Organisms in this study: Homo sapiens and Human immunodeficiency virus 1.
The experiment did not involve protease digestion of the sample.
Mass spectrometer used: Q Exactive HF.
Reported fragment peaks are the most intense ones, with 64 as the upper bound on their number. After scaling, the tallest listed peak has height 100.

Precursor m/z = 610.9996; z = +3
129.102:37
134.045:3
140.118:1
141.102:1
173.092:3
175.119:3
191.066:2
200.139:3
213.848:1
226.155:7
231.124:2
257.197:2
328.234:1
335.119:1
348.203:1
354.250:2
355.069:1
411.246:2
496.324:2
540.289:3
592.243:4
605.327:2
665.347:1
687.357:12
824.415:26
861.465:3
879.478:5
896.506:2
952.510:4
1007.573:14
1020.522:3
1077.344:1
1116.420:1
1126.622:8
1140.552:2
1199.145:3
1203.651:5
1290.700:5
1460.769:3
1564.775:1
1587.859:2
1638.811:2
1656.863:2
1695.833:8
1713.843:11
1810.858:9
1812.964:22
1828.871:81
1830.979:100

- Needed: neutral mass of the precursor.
  1829.977 Da, the result of (m/z minus 1.00728) times 3.

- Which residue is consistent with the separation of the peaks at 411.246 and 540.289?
  The distance between the peaks is 129.043, which fits the residue mass of glutamate (E), 129.043.

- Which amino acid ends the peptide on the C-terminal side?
  Arginine [R].

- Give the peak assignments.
  y1 175.12; y3 411.25; y4 540.29; y5 687.36; y6 824.42; y7 952.51; y12 1587.86; b5 665.35; b7 879.48; b8 1007.57; b13 1656.86; b7-H2O 861.47; b9-H2O 1126.62; precursor-NH3(3+) 605.33; precursor 1830.98

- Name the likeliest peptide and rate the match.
  - KDRQHTLKHFEHVR (confidence 99%)